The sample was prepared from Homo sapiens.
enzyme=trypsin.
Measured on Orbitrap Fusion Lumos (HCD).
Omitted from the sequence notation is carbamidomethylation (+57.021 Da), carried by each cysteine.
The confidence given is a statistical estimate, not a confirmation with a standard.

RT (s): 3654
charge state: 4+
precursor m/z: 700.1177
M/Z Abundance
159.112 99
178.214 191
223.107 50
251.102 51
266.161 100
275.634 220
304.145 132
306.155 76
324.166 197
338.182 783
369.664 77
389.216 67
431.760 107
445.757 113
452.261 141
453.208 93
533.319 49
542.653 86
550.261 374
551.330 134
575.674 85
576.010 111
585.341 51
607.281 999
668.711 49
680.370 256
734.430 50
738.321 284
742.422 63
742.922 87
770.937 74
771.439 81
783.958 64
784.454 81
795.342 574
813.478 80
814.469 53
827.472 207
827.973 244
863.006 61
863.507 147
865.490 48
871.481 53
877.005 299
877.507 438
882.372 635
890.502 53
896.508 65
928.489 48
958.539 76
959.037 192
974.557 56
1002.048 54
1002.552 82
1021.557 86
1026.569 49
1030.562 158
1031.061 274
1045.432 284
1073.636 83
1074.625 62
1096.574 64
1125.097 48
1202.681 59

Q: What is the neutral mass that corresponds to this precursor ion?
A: It comes to 2796.442 Da, via (m/z − 1.00728) × 4.

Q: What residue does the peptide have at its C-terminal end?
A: Arginine, i.e. R.

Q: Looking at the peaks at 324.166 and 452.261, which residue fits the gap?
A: Gap 128.095: lysine (K), residue mass 128.095.

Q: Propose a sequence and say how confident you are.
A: SVHKVEPITK[GG]HIGLVYSGMGPDYR (confidence 0.99)

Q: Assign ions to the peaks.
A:
mz,ion
159.112,a(2)
223.107,internal YS-CO
251.102,internal YS
266.161,internal HK
275.634,y(4)²⁺
304.145,y(5)²⁺
306.155,b(3)-H2O
324.166,b(3)
338.182,y(2)
369.664,y(6)²⁺
389.216,b(7)²⁺
445.757,b(8)²⁺
452.261,b(4)
453.208,y(3)
533.319,b(5)-H2O
550.261,y(4)
551.330,b(5)
607.281,y(5)
680.370,b(6)
738.321,y(6)
742.422,b(12)²⁺
742.922,b(12)²⁺+i
770.937,b(13)²⁺
771.439,b(13)²⁺+i
795.342,y(7)
827.472,b(14)²⁺
827.973,b(14)²⁺+i
877.005,b(15)²⁺
877.507,b(15)²⁺+i
882.372,y(8)
890.502,b(8)
958.539,b(16)²⁺
1002.048,b(17)²⁺
1002.552,b(17)²⁺+i
1021.557,b(18)-H2O²⁺
1030.562,b(18)²⁺
1031.061,b(18)²⁺+i
1045.432,y(9)

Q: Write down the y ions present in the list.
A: y2, y3, y4, y5, y6, y7, y8 and y9.

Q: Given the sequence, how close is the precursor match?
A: We calculate m/z 700.1168, so the error is +1.3 ppm.

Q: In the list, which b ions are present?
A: b3, b4, b5, b6, b7, b8, b12, b13, b14, b15, b16, b17 and b18.

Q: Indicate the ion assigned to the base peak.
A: Ion y(5) is the peak at m/z 607.281: the last 5 residues (GPDYR), charge 1+.